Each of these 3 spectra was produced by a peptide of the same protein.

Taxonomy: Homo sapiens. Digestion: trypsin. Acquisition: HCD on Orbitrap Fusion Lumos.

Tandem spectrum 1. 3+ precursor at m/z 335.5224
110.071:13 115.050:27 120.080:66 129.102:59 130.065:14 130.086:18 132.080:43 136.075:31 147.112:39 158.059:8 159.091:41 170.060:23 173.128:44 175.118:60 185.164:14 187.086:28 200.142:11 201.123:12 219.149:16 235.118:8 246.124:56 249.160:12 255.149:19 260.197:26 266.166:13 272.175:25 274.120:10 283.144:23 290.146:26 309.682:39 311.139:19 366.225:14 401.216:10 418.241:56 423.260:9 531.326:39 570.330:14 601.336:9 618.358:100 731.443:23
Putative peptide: SWLSLKDR 0.99
Fragment annotation: [(618.358, "y5"), (175.118, "y1"), (418.241, "y3"), (246.124, "a2"), (173.128, "int. LS-CO"), (159.091, "imm(W)"), (309.682, "y5^2"), (531.326, "y4"), (290.146, "y2"), (731.443, "y6"), (366.225, "y6^2"), (266.166, "y4^2"), (201.123, "int. LS"), (274.120, "b2"), (401.216, "y3-NH3"), (601.336, "y5-NH3")]

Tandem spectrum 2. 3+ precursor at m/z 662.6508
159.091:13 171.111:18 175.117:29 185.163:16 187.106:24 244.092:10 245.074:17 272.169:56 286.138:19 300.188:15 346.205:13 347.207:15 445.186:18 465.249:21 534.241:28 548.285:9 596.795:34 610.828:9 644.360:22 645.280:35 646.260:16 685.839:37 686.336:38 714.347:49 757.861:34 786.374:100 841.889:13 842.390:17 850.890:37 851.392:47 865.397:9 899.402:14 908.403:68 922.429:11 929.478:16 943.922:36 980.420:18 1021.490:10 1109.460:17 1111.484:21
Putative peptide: VADEGSGPTAGDMAGLERPR 0.99
Fragment annotation: [(786.374, "y16^2"), (908.403, "y18^2"), (272.169, "y2"), (714.347, "y14^2"), (851.392, "y17^2 iso1"), (686.336, "y13^2 iso1"), (685.839, "y13^2"), (850.890, "y17^2"), (943.922, "y19^2"), (757.861, "y15^2"), (175.117, "y1"), (465.249, "y8^2"), (286.138, "b3"), (171.111, "b2"), (842.390, "y17-NH3^2"), (245.074, "int. DE"), (929.478, "y8"), (899.402, "y18-H2O^2"), (841.889, "y17-H2O^2"), (244.092, "int. AGD")]

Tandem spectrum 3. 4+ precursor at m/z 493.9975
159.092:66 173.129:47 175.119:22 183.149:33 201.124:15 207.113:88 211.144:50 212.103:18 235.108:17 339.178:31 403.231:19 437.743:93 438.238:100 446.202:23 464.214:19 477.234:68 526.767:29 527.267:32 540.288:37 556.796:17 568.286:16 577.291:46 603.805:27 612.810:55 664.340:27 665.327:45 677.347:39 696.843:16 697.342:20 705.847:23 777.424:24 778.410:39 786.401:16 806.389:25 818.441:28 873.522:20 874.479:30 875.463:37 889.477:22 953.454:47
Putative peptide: SFQTVWATVFEHHVER 0.99
Fragment annotation: [(207.113, "a2"), (477.234, "y7^2"), (159.092, "imm(W)"), (612.810, "y10^2"), (953.454, "y7"), (173.129, "int. TV-CO"), (577.291, "y9^2"), (677.347, "y5"), (540.288, "y4"), (527.267, "y8^2 iso1"), (339.178, "y5^2"), (526.767, "y8^2"), (603.805, "y10-H2O^2"), (806.389, "y6"), (705.847, "y11^2"), (446.202, "b4-H2O"), (175.119, "y1"), (697.342, "y11-NH3^2"), (464.214, "b4"), (403.231, "y3"), (235.108, "b2"), (568.286, "y9-H2O^2"), (696.843, "y11-H2O^2"), (201.124, "int. TV")]

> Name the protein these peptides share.
Uncharacterized protein KIAA1671 (KIAA1671, Q9BY89).